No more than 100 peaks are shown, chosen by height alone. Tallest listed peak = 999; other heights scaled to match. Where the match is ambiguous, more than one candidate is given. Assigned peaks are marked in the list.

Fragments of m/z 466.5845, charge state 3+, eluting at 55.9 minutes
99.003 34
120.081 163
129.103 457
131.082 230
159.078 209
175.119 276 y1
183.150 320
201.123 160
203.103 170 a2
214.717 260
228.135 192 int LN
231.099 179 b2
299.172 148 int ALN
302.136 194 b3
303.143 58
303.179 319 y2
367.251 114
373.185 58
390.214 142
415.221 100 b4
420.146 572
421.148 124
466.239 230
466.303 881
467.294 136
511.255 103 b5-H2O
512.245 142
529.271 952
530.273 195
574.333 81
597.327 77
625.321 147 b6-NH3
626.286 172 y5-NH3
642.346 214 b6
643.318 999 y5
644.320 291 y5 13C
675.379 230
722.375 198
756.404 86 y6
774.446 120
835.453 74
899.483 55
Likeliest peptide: TEALNLINPEQR, firm, 99%
Elemental formula: C59H100N18O21
Theoretical neutral mass: 1396.7310 Da
Precursor mass error: +0.4 ppm
Explained intensity: 36%
Backbone bonds with an ion: 7 of 11
Protein: 60S ribosomal protein L13, putative (PF3D7_1004000, Q8IJZ7)
Residues: 182-193
Neutral mass: 1396.732 Da
Order taken from the database: T1-E2, N5-L6, N8-E10

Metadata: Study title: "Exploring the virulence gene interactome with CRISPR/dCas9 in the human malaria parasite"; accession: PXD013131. Sample origin: Plasmodium falciparum 3D7. Conditions of this sample: strain: 3D7. The protease here was trypsin. Which instrument and fragmentation? Q Exactive HF-X and HCD.